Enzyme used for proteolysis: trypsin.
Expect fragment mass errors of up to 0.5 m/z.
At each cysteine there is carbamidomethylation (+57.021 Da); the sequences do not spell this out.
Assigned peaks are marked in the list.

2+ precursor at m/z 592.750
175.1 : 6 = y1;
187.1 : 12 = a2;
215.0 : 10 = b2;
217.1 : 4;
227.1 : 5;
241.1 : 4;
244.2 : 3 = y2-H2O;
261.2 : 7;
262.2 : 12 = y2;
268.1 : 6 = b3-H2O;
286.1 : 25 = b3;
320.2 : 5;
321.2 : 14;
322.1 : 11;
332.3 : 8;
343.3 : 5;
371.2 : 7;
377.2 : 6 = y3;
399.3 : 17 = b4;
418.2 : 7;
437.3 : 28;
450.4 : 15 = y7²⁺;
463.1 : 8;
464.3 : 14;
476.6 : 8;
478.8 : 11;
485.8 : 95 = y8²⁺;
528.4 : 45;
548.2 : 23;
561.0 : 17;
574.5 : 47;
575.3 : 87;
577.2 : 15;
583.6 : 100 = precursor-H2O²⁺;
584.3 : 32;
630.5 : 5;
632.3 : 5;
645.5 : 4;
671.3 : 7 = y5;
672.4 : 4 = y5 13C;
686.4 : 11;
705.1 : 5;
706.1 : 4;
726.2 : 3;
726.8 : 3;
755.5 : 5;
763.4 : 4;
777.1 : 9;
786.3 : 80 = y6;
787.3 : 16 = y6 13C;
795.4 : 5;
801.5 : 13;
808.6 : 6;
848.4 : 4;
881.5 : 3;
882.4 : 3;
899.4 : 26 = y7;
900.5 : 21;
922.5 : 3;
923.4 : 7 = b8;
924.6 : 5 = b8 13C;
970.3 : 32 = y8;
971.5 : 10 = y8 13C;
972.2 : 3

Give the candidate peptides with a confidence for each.
- DVAIDM[+15.9949]M[+15.9949]DSR [secure]

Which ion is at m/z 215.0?
Ion: b2. m/z: 215.0. Corresponds to the first 2 residues (DV), charge 1+.

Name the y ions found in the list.
y1, y2, y3, y5, y6, y7 and y8.

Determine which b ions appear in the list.
b2, b3, b4 and b8.

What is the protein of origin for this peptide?
Syntaxin-5 (STX5, Q13190), residues 242 to 251.